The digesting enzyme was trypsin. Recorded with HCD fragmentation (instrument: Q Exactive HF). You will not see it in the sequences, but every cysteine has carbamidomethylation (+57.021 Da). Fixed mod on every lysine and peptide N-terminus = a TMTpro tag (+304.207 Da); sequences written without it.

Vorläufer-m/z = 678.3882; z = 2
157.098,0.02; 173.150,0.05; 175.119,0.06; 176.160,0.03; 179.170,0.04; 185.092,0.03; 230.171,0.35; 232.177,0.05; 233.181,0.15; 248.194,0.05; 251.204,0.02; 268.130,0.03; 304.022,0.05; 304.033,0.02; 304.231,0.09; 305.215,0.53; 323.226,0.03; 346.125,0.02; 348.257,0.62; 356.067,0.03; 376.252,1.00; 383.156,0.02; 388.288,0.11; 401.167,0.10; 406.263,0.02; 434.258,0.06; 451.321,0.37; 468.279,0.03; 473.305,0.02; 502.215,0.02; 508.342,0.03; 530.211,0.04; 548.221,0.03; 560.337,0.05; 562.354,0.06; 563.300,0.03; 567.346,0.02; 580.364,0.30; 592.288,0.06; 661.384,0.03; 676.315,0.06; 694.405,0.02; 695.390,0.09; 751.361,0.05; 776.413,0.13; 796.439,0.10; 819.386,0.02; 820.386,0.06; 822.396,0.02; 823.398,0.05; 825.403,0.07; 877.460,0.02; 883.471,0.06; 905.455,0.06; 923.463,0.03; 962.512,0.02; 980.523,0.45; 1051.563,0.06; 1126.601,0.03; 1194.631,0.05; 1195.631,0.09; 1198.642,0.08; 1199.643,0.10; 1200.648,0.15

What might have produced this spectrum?
1. APSTDEK: 99%

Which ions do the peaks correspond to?
451.321 y1
580.364 y2
695.390 y3
796.439 y4
883.471 y5
980.523 y6
376.252 b1
473.305 b2
560.337 b3
661.384 b4
776.413 b5
905.455 b6
562.354 y2-H2O
962.512 y6-H2O
348.257 a1
877.460 a6
157.098 int PS-CO
185.092 int PS
346.125 int TDE
401.167 int PSTD
530.211 int PSTDE
305.215 whole tag

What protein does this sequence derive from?
Metal cation symporter ZIP14 (Slc39a14, A0A8I6ABU1), residues 296 to 302.

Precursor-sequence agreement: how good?
The deviation from the calculated m/z of 678.3867 is +2.1 ppm.

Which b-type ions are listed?
b1, b2, b3, b4, b5 and b6.